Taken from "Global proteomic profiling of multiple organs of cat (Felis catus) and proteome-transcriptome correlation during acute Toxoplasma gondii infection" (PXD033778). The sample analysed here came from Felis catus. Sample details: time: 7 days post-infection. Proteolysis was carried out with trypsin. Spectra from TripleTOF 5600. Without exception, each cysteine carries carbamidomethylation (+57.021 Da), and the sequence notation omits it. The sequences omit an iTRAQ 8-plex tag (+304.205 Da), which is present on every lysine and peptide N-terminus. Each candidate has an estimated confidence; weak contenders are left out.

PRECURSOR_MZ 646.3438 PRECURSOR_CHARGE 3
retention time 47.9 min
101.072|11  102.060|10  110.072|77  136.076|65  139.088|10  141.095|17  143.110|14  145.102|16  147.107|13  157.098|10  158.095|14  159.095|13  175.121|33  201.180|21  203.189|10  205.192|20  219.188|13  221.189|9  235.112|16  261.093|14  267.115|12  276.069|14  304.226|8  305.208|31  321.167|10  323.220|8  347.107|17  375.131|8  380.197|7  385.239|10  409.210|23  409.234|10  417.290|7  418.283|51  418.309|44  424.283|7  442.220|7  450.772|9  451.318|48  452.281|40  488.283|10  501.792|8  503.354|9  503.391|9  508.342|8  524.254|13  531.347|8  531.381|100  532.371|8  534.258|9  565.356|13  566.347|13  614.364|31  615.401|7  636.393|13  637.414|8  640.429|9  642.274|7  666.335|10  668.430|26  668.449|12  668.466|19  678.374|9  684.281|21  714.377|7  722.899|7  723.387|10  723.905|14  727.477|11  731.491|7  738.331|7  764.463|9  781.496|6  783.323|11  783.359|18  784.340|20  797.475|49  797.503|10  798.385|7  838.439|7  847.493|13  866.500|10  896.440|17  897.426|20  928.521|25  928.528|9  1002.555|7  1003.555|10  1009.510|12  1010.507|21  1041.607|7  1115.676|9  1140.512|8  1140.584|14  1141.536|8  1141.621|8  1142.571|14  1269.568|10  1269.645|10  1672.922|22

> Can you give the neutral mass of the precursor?
M = (m/z − 1.00728) × 3 = 1936.010 Da.

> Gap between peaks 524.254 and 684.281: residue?
That is a gap of 160.027, so it matches cysteine (C) with carbamidomethylation (residue mass 160.031).

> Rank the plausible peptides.
LLHEMILVCDAYR
Certainty: 99%

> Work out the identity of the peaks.
531.381 = b2, 110.072 = H immonium, 136.076 = Y immonium, 797.475 = b4, 175.121 = y1, 668.430 = b3, 928.521 = b5, 684.281 = y5, 783.359 = y6, 896.440 = y7, 158.095 = y1-NH3, 524.254 = y4, 1009.510 = y8, 503.391 = a2, 375.131 = internal VCD, 1041.607 = b6

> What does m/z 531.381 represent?
m/z 531.381 corresponds to b2, i.e. the first 2 residues (LL), charge 1+.

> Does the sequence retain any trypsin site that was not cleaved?
Count: 0.

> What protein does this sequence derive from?
Coatomer subunit beta (COPB1, A0ABI7YNT6), residues 94 to 106.

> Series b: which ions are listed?
b2, b3, b4, b5 and b6.